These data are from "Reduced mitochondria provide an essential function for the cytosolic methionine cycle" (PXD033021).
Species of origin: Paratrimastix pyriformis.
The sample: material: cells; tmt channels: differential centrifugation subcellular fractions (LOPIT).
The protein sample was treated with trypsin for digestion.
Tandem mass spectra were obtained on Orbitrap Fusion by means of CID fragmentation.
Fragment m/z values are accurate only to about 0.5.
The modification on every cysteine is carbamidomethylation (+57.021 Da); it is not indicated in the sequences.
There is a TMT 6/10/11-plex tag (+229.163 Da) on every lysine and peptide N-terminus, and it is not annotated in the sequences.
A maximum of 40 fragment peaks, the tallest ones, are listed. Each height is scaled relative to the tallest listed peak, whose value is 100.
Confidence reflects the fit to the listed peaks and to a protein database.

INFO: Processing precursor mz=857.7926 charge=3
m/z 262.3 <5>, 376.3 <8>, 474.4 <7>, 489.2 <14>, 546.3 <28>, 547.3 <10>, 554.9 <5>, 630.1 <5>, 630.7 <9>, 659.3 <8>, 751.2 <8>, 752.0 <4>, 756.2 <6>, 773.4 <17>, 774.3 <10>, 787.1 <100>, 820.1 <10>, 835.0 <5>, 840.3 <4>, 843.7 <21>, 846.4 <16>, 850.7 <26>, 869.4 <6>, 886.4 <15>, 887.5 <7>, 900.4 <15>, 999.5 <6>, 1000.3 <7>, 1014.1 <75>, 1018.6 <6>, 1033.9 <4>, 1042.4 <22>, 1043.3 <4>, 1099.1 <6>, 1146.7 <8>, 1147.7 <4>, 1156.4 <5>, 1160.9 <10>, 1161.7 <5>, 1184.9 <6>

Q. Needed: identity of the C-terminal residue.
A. It is arginine (R).

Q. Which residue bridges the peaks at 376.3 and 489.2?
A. Between the peaks lies a gap of 112.9, matching leucine or isoleucine (L/I), for which the residue mass is 113.1.

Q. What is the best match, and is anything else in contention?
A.
  SMVMGDPAQLQNALLNLGLNSR [0.99]

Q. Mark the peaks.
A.
mz,ion
376.3,y3
489.2,y4
546.3,y5
659.3,y6
773.4,y7
774.3,y7 iso1
787.1,b13²⁺
843.7,b14²⁺
869.4,y8-NH3
886.4,y8
887.5,y8 iso1
900.4,b15²⁺
999.5,y9
1018.6,b8
1042.4,b18²⁺
1146.7,b20-H2O²⁺